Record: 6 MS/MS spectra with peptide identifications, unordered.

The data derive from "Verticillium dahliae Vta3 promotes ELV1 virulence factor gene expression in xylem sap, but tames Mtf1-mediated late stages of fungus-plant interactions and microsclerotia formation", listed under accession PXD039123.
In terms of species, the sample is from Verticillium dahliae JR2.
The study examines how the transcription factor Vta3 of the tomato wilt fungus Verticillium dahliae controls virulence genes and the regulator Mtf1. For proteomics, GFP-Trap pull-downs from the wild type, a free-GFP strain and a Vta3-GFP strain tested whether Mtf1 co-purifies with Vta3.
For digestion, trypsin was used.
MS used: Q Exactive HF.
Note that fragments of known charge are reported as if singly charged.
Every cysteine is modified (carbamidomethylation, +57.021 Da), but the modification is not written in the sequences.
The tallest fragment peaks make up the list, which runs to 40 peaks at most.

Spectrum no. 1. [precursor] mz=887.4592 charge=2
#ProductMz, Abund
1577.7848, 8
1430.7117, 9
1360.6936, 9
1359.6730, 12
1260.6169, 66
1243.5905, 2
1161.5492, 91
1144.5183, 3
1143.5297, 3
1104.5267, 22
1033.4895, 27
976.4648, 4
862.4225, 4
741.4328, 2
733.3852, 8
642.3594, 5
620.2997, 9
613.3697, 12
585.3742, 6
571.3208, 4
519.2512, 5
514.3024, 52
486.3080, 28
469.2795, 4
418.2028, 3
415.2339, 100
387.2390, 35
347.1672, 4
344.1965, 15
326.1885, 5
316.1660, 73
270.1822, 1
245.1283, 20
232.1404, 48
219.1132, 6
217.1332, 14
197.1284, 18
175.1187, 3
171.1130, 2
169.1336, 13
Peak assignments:
a2 169.1336
int(AV) 171.1130
y1 175.1187
b2 197.1284
int(PF-28) 217.1332
int(FA) 219.1132
y2 232.1404
int(PF) 245.1283
int(AVV) 270.1822
int(PFA) 316.1660
b3-18 326.1885
b3 344.1965
y3 347.1672
a4 387.2390
b4 415.2339
y4 418.2028
a5 486.3080
b5 514.3024
y5 519.2512
int(PFAVVG) 571.3208
a6 585.3742
b6 613.3697
y6 620.2997
y7 733.3852
b8 741.4328
y8 862.4225
y9 976.4648
y10 1033.4895
y11 1104.5267
y12-18 1143.5297
y12-17 1144.5183
y12 1161.5492
y13-17 1243.5905
y13 1260.6169
y14 1359.6730
y15 1430.7117
y16 1577.7848
Sequence: VPFAVVGAGNEITTADGR (confidence 99%)
Modifications: none
Elemental formula: C77H124N22O26
Precursor neutral mass: 1772.904 Da

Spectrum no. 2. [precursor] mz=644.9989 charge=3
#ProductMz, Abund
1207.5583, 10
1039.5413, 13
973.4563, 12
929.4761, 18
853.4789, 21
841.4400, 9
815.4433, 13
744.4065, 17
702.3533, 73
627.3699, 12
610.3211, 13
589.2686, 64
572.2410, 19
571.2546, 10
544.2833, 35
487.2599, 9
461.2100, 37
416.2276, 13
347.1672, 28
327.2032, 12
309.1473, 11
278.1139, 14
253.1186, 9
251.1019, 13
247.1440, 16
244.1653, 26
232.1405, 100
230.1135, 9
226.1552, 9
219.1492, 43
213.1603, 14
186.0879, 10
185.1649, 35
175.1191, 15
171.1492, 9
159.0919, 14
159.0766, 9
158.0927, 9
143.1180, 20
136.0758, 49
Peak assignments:
Imm-W 159.0919
a2 219.1492
y2-18 226.1552
y2 244.1653
b2 247.1440
y8 853.4789
y10 1039.5413
Sequence: VFFEGWKGEPEGVLNPK (confidence 90%)
Modifications: none
Elemental formula: C92H133N21O25
Precursor neutral mass: 1931.975 Da

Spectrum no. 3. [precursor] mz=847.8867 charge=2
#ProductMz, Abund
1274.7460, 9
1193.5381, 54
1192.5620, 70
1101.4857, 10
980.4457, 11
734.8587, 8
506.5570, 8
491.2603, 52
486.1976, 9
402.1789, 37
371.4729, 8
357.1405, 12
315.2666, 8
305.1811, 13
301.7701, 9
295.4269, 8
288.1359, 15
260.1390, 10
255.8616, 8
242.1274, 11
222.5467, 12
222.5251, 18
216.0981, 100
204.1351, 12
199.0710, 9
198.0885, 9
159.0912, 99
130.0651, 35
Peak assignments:
Imm-W 159.0912
b2-18 198.0885
b2-17 199.0710
y2 204.1351
b2 216.0981
int(WT-28) 260.1390
int(WT) 288.1359
y3 305.1811
b3 402.1789
b4-17 486.1976
y4 491.2603
y11 1192.5620
Sequence: TNWTPDSSSEVWTGK (confidence 90%)
Modifications: none
Elemental formula: C74H107N19O27
Protein: Catalase-peroxidase (katG, A0AA44WD45)
Precursor neutral mass: 1693.759 Da

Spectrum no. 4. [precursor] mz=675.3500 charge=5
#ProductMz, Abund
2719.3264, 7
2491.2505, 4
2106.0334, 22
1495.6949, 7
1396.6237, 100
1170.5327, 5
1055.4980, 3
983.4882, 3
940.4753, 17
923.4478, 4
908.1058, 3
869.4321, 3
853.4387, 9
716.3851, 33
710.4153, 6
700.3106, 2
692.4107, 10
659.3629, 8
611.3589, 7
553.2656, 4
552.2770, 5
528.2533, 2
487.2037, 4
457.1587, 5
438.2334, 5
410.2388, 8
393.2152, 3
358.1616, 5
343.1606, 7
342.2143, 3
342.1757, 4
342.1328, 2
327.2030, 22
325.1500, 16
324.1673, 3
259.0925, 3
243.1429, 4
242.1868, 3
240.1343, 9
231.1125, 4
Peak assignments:
int(NK) 243.1429
int(EE) 259.0925
b3 327.2030
int(PED) 342.1328
int(QVN) 342.1757
y3-17 342.2143
int(NID) 343.1606
int(DLE) 358.1616
int(PEDD) 457.1587
int(DLEE) 487.2037
y10^2 528.2533
y6 659.3629
y7 716.3851
y8 853.4387
y9-17 923.4478
y9 940.4753
y10 1055.4980
y11 1170.5327
y13 1396.6237
y14 1495.6949
y20 2106.0334
Sequence: VVQVNIDLEEKPGTINKVPEDDSHGGGWLAR (confidence 90%)
Modifications: none
Elemental formula: C147H234N42O49
Protein: Glycine cleavage system H protein (BJF96_g6747, A0A444RTN4)
Precursor neutral mass: 3371.714 Da

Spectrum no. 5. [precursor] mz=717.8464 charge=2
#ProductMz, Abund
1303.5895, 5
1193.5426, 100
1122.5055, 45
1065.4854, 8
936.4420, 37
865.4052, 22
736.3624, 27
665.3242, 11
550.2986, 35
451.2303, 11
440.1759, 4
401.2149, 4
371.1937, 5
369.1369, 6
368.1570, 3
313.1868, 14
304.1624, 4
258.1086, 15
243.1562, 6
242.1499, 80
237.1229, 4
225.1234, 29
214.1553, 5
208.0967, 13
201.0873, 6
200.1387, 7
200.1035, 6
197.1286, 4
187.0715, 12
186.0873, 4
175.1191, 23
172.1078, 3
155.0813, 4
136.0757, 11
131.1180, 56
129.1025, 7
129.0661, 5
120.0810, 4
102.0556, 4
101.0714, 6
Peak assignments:
Imm-Q 101.0714
Imm-E 102.0556
Imm-F 120.0810
int(AG) 129.0661
int(QA-28) 172.1078
y1 175.1191
int(GE) 187.0715
int(QA) 200.1035
int(EA) 201.0873
a2 214.1553
b2-17 225.1234
b2 242.1499
int(AGE) 258.1086
y2 304.1624
b3 313.1868
y3 451.2303
y4 550.2986
y5 665.3242
y6 736.3624
y7 865.4052
y8 936.4420
y9 1065.4854
y10 1122.5055
y11 1193.5426
y12-18 1303.5895
Sequence: LQAGEAEADVFER (confidence 99%)
Modifications: none
Elemental formula: C61H95N17O23
Precursor neutral mass: 1433.678 Da

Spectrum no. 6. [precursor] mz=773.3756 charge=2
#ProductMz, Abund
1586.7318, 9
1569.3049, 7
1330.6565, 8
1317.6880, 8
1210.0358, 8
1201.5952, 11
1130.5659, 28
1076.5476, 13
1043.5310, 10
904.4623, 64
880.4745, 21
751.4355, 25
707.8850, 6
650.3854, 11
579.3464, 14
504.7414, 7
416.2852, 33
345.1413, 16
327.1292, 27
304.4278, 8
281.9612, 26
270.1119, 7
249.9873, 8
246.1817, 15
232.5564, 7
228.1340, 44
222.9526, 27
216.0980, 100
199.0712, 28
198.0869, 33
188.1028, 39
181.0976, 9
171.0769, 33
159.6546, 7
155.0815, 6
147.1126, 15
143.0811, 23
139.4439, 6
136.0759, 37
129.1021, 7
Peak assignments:
y1-18 129.1021
Imm-Y 136.0759
y1 147.1126
a2 188.1028
b2-18 198.0869
b2-17 199.0712
b2 216.0980
y2 246.1817
b3-18 327.1292
b3 345.1413
y4 416.2852
y5 579.3464
y6 650.3854
y7 751.4355
y8 880.4745
y9 1043.5310
y10 1130.5659
y11 1201.5952
y12 1330.6565
Sequence: NTEASYETAYGIVK (confidence 99%)
Modifications: none
Elemental formula: C68H104N16O25
Precursor neutral mass: 1544.737 Da